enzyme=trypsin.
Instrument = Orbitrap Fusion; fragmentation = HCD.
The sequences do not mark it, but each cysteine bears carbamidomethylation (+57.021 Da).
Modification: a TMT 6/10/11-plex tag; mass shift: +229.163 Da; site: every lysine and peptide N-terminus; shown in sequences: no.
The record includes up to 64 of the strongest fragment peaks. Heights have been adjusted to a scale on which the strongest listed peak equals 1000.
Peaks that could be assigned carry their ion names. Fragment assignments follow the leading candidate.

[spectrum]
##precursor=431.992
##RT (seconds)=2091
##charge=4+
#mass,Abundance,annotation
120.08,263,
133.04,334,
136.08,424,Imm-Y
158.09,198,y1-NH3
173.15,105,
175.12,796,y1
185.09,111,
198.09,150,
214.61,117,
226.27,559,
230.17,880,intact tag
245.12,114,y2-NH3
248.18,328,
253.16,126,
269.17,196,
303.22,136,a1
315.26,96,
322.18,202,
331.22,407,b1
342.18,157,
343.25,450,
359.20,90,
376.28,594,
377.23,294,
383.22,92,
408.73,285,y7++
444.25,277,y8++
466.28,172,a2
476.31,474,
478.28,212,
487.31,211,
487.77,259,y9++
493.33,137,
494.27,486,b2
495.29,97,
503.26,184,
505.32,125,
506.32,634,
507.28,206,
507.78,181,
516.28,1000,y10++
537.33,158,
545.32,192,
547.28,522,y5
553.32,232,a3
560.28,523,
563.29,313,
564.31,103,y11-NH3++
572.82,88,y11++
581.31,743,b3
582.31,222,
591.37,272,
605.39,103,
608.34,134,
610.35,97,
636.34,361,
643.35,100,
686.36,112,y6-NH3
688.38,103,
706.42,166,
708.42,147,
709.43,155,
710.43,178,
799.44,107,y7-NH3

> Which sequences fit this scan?
TYSLGSALRPSTSR
Match confidence: 99%